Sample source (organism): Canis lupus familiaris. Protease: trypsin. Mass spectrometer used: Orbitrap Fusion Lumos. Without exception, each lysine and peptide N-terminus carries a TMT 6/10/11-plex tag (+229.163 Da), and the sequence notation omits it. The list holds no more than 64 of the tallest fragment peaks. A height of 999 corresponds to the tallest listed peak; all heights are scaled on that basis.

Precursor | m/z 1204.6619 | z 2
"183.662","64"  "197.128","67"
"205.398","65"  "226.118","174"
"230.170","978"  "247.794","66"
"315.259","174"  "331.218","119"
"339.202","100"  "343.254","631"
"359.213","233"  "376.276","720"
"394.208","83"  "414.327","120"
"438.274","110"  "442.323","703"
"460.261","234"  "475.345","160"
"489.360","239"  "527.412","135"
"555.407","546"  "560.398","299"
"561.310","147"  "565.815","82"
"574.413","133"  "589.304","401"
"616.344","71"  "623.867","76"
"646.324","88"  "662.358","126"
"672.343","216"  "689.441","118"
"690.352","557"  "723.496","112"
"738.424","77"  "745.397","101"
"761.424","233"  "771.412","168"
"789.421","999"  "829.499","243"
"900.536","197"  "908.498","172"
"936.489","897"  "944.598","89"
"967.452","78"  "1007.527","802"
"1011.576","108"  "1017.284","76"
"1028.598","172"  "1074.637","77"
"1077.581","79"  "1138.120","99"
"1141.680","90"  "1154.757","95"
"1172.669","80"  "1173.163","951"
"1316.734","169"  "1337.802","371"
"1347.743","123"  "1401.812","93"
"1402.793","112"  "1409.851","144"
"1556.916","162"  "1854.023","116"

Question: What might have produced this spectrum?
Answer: ETETVFAPVIQAGM[Oxidation]EALK, probability 99%

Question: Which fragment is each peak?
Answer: 197.128 (internal PV), 230.170 (tag ion), 331.218 (a1), 359.213 (b1), 376.276 (y1), 438.274 (internal PVIQ), 460.261 (b2), 489.360 (y2), 560.398 (y3), 561.310 (a3), 589.304 (b3), 662.358 (a4), 672.343 (b4-H2O), 689.441 (y4), 690.352 (b4), 761.424 (a5), 771.412 (b5-H2O), 789.421 (b5), 829.499 (y6-CH4SO), 900.536 (y7-CH4SO), 908.498 (a6), 936.489 (b6), 1007.527 (b7), 1028.598 (y8-CH4SO), 1141.680 (y9-CH4SO), 1172.669 (precursor-CH4SO²⁺), 1316.734 (b10), 1337.802 (y11-CH4SO), 1401.812 (y11)